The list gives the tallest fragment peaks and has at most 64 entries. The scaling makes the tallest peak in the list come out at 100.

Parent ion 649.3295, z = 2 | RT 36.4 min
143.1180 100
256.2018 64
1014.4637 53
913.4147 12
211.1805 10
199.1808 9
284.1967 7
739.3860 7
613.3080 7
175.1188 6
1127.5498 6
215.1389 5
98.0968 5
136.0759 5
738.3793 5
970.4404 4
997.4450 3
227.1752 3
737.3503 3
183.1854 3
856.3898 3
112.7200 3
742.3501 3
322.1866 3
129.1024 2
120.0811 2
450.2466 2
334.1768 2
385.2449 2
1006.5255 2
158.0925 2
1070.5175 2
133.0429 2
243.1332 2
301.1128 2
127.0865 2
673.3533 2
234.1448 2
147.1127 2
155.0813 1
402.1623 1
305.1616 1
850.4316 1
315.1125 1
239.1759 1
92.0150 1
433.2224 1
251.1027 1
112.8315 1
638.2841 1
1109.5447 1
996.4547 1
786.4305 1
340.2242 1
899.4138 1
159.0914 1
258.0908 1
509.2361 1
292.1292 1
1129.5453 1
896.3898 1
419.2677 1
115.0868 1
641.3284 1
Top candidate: [Carbamidomethyl]-LITGNEYQFR
Match confidence: fairly confident
Mods: carbamidomethylation on the N-terminus
Formula: C58H88N16O18
Calculated mass: 1296.6463 Da
Precursor error: -1.4 ppm
Share of listed intensity explained: 77%
Bond coverage: 9 of 9
Measured neutral mass: 1296.644 Da
Order not fixed by the main ion series: none
Matched peaks: {"120.08": "Imm-F", "136.08": "Imm-Y", "143.12": "a1", "158.09": "y1-NH3", "175.12": "y1", "215.14": "int IT", "256.20": "a2", "284.20": "b2", "292.13": "int YQ", "301.11": "int GNE", "305.16": "y2-NH3", "322.19": "y2", "385.24": "b3", "402.16": "int TGNE", "433.22": "y3-NH3", "450.25": "y3", "613.31": "y4", "742.35": "y5", "856.39": "y6", "896.39": "y7-NH3", "913.41": "y7", "996.45": "y8-H2O", "997.45": "y8-NH3", "1014.46": "y8", "1109.54": "y9-H2O", "1127.55": "y9"}

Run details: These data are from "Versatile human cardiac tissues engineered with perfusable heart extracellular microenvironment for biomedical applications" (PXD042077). The sample derives from Sus scrofa domesticus. Sample details: material: decellularized heart extracellular matrix hydrogel. The enzyme used for digestion was trypsin. MS2 spectra: HCD, acquired on Q Exactive HF.